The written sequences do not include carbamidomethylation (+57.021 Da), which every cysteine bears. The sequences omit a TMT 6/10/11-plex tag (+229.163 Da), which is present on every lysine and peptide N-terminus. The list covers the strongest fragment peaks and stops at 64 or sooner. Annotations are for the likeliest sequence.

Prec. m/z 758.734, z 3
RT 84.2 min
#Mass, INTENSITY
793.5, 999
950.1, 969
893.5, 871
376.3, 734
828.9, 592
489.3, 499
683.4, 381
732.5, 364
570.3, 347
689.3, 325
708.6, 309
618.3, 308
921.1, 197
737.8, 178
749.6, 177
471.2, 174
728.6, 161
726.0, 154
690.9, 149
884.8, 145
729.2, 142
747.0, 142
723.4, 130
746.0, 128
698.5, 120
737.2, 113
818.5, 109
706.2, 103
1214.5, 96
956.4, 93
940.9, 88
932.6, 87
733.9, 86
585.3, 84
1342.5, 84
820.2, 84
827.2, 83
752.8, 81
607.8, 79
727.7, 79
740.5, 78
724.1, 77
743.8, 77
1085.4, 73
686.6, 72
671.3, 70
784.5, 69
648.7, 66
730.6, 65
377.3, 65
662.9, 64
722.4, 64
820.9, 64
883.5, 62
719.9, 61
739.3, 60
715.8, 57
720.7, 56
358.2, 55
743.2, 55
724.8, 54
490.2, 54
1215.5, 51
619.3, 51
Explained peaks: 793.5 b11 2+; 950.1 b14 2+; 893.5 b13 2+; 376.3 y1; 828.9 b12 2+; 489.3 y2; 689.3 y4; 618.3 y3; 471.2 y2-H2O; 729.2 b10 2+; 698.5 b4; 818.5 y5; 1214.5 b8; 956.4 b6; 940.9 b14-H2O 2+; 932.6 y6; 585.3 b3; 1342.5 b9; 752.8 precursor-H2O 3+; 607.8 b8 2+; 1085.4 b7; 671.3 y4-H2O; 784.5 b11-H2O 2+; 377.3 y1 isotope; 662.9 b9-H2O 2+; 719.9 b10-H2O 2+; 358.2 y1-H2O; 490.2 y2 isotope; 1215.5 b8 isotope; 619.3 y3 isotope
Interpretation: NLQLEEEEQNEAELK
Match confidence: very strong, 99%
PTMs: only the fixed ones
Share of listed intensity explained: 62%
Bond coverage: 11 of 14
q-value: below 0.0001
Species: Mus musculus
Precursor neutral mass: 2273.180 Da
Stretches of unproven order: N1-Q3

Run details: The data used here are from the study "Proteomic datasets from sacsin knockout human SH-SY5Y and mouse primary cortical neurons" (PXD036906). Species sampled: Mus musculus. Proteolysis was carried out with trypsin. Fragmentation by CID. Fragment masses are of low resolution, good to about 0.5 m/z.